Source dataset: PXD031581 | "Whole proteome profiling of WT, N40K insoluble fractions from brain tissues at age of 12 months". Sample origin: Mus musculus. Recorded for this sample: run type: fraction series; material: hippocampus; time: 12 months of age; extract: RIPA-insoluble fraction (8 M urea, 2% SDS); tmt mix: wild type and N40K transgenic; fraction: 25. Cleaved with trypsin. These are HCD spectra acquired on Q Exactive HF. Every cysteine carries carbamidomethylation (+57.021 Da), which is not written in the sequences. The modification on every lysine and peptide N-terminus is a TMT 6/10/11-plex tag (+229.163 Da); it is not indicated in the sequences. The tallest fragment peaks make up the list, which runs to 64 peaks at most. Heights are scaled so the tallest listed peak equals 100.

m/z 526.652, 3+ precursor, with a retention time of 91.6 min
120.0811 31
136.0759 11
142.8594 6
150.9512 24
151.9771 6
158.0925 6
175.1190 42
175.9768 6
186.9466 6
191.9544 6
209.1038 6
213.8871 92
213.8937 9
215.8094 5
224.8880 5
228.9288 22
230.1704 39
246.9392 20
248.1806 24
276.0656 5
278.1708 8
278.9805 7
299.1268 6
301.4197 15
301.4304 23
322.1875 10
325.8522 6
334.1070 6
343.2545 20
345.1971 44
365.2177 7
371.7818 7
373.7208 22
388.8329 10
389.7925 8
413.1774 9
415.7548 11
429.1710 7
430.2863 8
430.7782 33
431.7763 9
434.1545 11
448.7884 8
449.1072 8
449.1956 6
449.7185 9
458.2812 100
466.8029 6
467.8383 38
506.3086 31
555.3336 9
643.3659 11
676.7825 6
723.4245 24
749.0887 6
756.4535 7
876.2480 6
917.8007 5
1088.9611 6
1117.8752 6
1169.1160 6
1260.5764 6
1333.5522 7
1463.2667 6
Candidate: DIPPAVLHAFLR
How sure: confident, 99%
Mods: only the fixed ones
Elemental formula: C72[13C]4H121N18[15N]O17
Theoretical neutral mass: 1576.9292 Da
Bond coverage: 8 of 11
Protein match: Up-regulator of cell proliferation (Urgcp, Q5NCI0)
Order not shown by the fragments: P4-A5, A9-L11
Labelled peaks:
- F immonium, 120.0811
- y1-NH3, 158.0925
- y1, 175.1190
- whole tag, 230.1704
- y5++, 322.1875
- b1, 345.1971
- internal-PPAV, 365.2177
- a2, 430.2863
- b2, 458.2812
- y4, 506.3086
- b3, 555.3336
- y5, 643.3659
- b5, 723.4245
- y6, 756.4535